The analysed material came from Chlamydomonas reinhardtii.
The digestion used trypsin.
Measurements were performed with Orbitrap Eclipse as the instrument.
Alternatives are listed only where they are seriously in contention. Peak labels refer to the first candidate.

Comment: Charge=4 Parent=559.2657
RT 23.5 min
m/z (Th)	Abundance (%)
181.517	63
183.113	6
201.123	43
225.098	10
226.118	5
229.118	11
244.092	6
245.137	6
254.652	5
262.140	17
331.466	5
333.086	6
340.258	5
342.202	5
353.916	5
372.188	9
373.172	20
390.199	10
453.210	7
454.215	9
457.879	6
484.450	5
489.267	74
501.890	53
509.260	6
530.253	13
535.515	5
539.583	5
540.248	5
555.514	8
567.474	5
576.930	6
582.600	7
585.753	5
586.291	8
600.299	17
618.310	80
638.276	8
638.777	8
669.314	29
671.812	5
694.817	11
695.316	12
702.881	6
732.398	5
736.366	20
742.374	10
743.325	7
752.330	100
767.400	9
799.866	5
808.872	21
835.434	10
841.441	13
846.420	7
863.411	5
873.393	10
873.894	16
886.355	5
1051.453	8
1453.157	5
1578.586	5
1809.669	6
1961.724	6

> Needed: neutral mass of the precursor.
2233.034 Da, the result of (m/z minus 1.00728) times 4.

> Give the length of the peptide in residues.
Residue count: 19.

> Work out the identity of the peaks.
262.140 = y2 | 390.199 = y3 | 489.267 = y4 | 245.137 = y4^2+ | 618.310 = y5 | 846.420 = y7 | 669.314 = y17^3+ | 229.118 = b2 | 453.210 = b4 | 586.291 = b10^2+ | 694.817 = b12^2+ | 752.330 = b13^2+ | 501.890 = b13^3+ | 808.872 = b14^2+ | 539.583 = b14^3+ | 873.393 = b15^2+ | 582.600 = b15^3+ | 372.188 = y3-18 | 373.172 = y3-17 | 600.299 = y5-18 | 743.325 = b13-18^2+ | 799.866 = b14-18^2+ | 201.123 = a2 | 225.098 = internal SH | 244.092 = internal QD | 333.086 = internal GC(+57.02)D | 342.202 = internal LEV | 695.316 = b12^2+ 13C | 873.894 = b15^2+ 13C

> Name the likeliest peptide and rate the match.
DLSHFKDKEAGC(+57.02)DLEVQDK
Posterior probability: 99%
Alternatives: none

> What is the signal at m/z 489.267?
Peak at m/z 489.267, assigned y4: the last 4 residues (VQDK), charge 1+.

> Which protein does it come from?
Eukaryotic release factor 1 (CHLRE_13g587050v5, Q8VZZ5), residues 352 to 370.

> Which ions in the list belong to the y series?
y2, y3, y4, y5, y7 and y17.